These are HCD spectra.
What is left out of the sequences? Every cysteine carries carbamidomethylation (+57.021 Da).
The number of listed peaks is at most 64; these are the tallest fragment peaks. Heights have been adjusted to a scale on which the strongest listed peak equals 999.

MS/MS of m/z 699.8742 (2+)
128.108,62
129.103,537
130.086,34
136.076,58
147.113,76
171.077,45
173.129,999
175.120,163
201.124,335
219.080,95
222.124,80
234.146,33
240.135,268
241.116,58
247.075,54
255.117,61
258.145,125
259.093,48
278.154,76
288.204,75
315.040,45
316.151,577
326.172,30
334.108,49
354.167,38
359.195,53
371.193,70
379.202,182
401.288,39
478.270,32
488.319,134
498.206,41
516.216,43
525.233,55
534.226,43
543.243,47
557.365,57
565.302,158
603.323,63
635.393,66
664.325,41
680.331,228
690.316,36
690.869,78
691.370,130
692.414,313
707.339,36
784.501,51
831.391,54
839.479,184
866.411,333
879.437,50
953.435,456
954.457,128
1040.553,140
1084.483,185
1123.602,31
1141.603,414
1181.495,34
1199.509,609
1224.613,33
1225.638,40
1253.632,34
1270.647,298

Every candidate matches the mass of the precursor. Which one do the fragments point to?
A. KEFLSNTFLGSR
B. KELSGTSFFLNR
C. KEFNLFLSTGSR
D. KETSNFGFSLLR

Pick D, KETSNFGFSLLR.

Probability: 99%
Identified fragments: 175.12 [y1], 240.14 [b2-H2O], 241.12 [b2-NH3], 258.15 [b2], 288.20 [y2], 359.20 [b3], 401.29 [y3], 488.32 [y4], 543.24 [b5-NH3], 635.39 [y5], 690.32 [b6-NH3], 690.87 [parent-H2O++], 691.37 [parent-H2O++ M+1], 692.41 [y6], 707.34 [b6], 839.48 [y7], 1040.55 [y9], 1123.60 [y10-H2O], 1141.60 [y10], 1270.65 [y11]